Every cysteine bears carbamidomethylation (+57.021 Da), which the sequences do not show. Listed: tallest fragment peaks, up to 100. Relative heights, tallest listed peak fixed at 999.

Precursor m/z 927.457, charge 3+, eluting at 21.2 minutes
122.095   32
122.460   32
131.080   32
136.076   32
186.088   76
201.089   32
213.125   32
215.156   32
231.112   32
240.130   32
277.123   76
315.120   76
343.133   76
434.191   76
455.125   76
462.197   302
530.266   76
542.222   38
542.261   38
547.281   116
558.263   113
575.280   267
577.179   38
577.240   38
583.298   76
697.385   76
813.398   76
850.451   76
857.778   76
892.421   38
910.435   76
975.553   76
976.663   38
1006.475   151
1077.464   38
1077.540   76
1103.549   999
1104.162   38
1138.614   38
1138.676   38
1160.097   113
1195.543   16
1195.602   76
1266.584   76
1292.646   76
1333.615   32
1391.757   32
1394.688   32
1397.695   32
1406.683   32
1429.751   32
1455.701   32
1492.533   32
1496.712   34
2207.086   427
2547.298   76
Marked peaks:
1006.475	y9
1077.540	y10 +A
1292.646	y12 +SK
1103.549	y21(2+)
1160.097	y22(2+) +I
1195.602	y23(2+) +A
277.123	b2 +FE
462.197	b4 +NA
575.280	b5 +I
892.421	y8-17
530.266	y10-18(2+)
558.263	b5-17
186.088	int NA
136.076	immonium Y
Peptide matches: {"FENAIPISSGEELTSKAPSTNEPYAK": "90%"}
Elemental formula: C122H190N30O44
Calculated mass: 2779.3552 Da
Bond coverage: 7 of 25
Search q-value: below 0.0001
Stretches of unproven order: F1-E2, P6-T14, S15-K16, P18-K26

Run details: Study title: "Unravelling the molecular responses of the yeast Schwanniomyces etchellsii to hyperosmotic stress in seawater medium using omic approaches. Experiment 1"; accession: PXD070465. Cells lysed, protein cleaned on 1D SDS-PAGE gel, trypsin digestion; nanoLC C18, 45 min gradient, TripleTOF 6600plus in SWATH mode, spectral library from gel slices. Conditions of this sample: organism: Schwanniomyces etchellsii; strain: CECT 11406; material: yeast cells. Protease: trypsin. Spectra from TripleTOF 6600+.